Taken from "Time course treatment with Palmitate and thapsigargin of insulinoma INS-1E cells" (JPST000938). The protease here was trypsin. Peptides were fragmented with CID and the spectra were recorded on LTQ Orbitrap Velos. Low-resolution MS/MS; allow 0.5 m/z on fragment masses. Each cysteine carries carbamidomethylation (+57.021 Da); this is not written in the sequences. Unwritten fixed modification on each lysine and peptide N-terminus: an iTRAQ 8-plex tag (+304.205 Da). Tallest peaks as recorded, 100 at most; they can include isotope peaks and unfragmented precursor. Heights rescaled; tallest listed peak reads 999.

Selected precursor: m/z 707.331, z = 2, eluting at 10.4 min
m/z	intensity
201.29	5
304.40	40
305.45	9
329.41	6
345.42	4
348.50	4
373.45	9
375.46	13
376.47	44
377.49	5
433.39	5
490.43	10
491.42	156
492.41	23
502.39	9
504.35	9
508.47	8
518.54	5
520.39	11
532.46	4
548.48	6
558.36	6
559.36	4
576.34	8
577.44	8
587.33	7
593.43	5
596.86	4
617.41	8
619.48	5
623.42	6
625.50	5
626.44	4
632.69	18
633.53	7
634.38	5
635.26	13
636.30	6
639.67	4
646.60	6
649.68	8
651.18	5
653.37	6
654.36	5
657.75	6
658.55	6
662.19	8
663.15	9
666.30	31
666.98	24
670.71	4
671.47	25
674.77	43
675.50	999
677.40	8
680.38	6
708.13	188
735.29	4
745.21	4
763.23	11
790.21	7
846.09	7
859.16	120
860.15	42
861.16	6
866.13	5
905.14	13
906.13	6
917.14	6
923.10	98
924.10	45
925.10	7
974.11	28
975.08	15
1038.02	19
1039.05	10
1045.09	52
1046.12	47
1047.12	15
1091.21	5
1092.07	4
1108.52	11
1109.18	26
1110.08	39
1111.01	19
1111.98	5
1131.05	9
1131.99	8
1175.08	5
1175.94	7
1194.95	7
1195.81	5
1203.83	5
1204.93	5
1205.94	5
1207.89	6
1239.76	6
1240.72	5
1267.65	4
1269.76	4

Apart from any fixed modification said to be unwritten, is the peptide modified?
Yes, the peptide bears oxidation on M6.

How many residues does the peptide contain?
10 residues in total.

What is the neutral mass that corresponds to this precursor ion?
Result 1412.647 Da; calc: (m/z − 1.00728) × 2.

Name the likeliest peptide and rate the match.
ADGSQM(+15.99)AEER (0.99)

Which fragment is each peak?
491.42 (b_2); 923.10 (y_8); 924.10 (y_8 isotope); 492.41 (b_2 isotope)